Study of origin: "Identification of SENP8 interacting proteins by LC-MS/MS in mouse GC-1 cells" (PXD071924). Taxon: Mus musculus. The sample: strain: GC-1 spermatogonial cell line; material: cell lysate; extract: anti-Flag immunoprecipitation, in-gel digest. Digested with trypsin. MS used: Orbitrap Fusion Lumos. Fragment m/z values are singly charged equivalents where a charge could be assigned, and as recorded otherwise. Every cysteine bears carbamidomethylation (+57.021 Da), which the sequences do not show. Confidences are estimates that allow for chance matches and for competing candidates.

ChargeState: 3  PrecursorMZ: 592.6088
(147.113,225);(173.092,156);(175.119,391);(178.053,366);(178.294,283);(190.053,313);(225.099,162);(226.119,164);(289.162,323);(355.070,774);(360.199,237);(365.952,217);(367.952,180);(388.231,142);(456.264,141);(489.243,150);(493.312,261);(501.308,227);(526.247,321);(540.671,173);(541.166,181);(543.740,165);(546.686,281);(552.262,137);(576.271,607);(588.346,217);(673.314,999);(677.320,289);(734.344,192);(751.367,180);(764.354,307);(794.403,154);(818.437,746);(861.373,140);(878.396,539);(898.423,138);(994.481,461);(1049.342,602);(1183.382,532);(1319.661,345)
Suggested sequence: SHLGMFPQNSTSEANR
Probability correct: 0.99
Mods: none | Formula: C73H114N24O26S | Theoretical neutral mass: 1774.8057 Da | Precursor mass error: -0.6 ppm | Explained intensity: 40% | Bonds covered: 11 of 15 | Neutral mass: 1774.805 Da | Residues the ladder does not order: S1-H2, L3-M5, P7-Q8
Interpreted peaks: y1 at 175.12, b2 at 225.10, y2 at 289.16, y3 at 360.20, y4 at 489.24, b5 at 526.25, y10-NH3++ at 543.74, y10++ at 552.26, y5 at 576.27, b6 at 673.31, y6 at 677.32, y7 at 764.35, y8-NH3 at 861.37, y8 at 878.40, b8 at 898.42